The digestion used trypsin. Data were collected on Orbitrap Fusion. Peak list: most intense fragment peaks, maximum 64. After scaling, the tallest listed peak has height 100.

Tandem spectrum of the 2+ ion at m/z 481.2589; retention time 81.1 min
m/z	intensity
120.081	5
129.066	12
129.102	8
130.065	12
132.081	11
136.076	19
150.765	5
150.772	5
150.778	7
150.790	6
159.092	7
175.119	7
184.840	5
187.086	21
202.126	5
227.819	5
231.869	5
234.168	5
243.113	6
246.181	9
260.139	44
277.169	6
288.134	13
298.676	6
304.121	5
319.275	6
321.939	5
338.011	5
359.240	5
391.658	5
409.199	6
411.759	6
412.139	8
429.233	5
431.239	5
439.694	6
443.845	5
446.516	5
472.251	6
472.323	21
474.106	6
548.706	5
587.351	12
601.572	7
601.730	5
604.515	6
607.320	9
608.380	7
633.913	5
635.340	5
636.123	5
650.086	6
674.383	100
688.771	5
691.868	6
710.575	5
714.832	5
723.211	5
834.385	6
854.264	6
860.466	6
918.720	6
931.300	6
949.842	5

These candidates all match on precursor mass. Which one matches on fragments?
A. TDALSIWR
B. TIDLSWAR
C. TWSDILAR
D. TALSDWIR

Which one? C, TWSDILAR.

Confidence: almost certain, 99%
Assignments: W immonium 159.092 | y1 175.119 | a2 260.139 | b2 288.134 | y3 359.240 | SDIL internal 429.233 | p-H2O++ 472.251 | y4 472.323 | y5 587.351 | y6 674.383 | y7 860.466